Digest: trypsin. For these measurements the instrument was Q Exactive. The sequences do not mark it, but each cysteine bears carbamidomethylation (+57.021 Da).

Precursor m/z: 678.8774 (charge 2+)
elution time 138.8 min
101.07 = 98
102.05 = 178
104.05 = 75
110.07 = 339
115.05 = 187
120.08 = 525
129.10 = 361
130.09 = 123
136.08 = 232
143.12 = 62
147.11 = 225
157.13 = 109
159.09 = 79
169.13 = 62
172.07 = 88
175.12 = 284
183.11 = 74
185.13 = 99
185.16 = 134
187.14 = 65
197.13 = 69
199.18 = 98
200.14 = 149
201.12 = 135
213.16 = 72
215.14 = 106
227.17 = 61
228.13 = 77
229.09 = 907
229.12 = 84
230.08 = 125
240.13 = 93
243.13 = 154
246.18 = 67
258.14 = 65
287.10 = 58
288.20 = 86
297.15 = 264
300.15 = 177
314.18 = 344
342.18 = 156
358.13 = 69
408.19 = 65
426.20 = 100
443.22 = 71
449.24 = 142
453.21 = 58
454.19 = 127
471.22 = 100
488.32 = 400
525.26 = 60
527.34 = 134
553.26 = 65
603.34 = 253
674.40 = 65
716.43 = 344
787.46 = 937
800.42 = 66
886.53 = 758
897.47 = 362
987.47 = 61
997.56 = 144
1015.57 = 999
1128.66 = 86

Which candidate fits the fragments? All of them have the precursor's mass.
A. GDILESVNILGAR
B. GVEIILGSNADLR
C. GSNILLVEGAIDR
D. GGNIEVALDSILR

Answer: D
Matched b and y fragment ions: 1 for A, 2 for B, 1 for C and 13 for D.

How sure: high, 99%
Peaks accounted for: {"1015.57": "y9", "787.46": "y7", "229.09": "b3", "886.53": "y8", "488.32": "y4", "314.18": "a4", "716.43": "y6", "175.12": "y1", "603.34": "y5", "115.05": "b2", "102.05": "imm E", "300.15": "int EVA", "342.18": "b4", "243.13": "int IE", "200.14": "int NI-CO", "997.56": "y9-H2O", "201.12": "int SI", "454.19": "b5-NH3", "157.13": "int AL-CO", "215.14": "int IE-CO", "471.22": "b5", "185.13": "int AL", "199.18": "int IL-CO", "172.07": "int GN", "1128.66": "y10", "288.20": "y2", "229.12": "int EV", "228.13": "int NI", "183.11": "int SI-H2O", "443.22": "a5", "553.26": "b6-NH3", "227.17": "int IL", "453.21": "b5-H2O"}